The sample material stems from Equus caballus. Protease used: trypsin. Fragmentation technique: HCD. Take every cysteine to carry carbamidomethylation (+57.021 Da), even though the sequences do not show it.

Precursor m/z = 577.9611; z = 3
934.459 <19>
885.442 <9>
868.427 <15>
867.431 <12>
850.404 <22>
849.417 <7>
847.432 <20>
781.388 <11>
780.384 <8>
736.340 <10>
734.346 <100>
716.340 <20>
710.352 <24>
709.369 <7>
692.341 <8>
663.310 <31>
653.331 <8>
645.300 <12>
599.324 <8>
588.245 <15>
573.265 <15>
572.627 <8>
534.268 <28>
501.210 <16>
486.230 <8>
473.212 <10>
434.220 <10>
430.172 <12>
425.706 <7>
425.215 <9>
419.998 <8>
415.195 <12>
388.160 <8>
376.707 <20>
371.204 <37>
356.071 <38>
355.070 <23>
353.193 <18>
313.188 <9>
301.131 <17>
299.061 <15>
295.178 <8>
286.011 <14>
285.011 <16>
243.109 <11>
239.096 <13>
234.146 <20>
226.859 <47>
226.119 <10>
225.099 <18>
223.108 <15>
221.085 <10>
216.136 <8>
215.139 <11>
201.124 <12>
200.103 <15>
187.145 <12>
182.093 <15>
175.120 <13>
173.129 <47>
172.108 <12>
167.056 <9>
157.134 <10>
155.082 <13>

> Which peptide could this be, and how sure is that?
QALKDGGGASLAEYHSK - 99%

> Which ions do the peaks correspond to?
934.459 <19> y8
885.442 <9> b10
868.427 <15> b10-NH3
867.431 <12> b10-H2O
850.404 <22> n/a
849.417 <7> n/a
847.432 <20> y7
781.388 <11> b9-NH3
780.384 <8> n/a
736.340 <10> n/a
734.346 <100> y6
716.340 <20> y6-H2O
710.352 <24> y14^2+
709.369 <7> b8-H2O
692.341 <8> n/a
663.310 <31> y5
653.331 <8> b7-NH3
645.300 <12> y5-H2O
599.324 <8> n/a
588.245 <15> n/a
573.265 <15> n/a
572.627 <8> n/a
534.268 <28> y4
501.210 <16> int AEYH
486.230 <8> n/a
473.212 <10> n/a
434.220 <10> b10-H2O^2+
430.172 <12> int EYH
425.706 <7> n/a
425.215 <9> n/a
419.998 <8> n/a
415.195 <12> n/a
388.160 <8> int YHS
376.707 <20> n/a
371.204 <37> y3
356.071 <38> n/a
355.070 <23> n/a
353.193 <18> y3-H2O
313.188 <9> b3
301.131 <17> int YH
299.061 <15> n/a
295.178 <8> b3-H2O
286.011 <14> n/a
285.011 <16> n/a
243.109 <11> int GGGA
239.096 <13> n/a
234.146 <20> y2
226.859 <47> n/a
226.119 <10> n/a
225.099 <18> int HS
223.108 <15> n/a
221.085 <10> n/a
216.136 <8> y2-H2O
215.139 <11> n/a
201.124 <12> int SL
200.103 <15> b2
187.145 <12> n/a
182.093 <15> b2-H2O
175.120 <13> n/a
173.129 <47> int SL-CO
172.108 <12> a2
167.056 <9> n/a
157.134 <10> n/a
155.082 <13> n/a

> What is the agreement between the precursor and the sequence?
That is an error of +1.6 ppm, since the calculated m/z is 577.9602.

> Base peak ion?
That peak, m/z 734.346, is y6: the last 6 residues (AEYHSK), charge 1+.

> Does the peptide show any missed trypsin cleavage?
Missed cleavage count: 1; located after K4.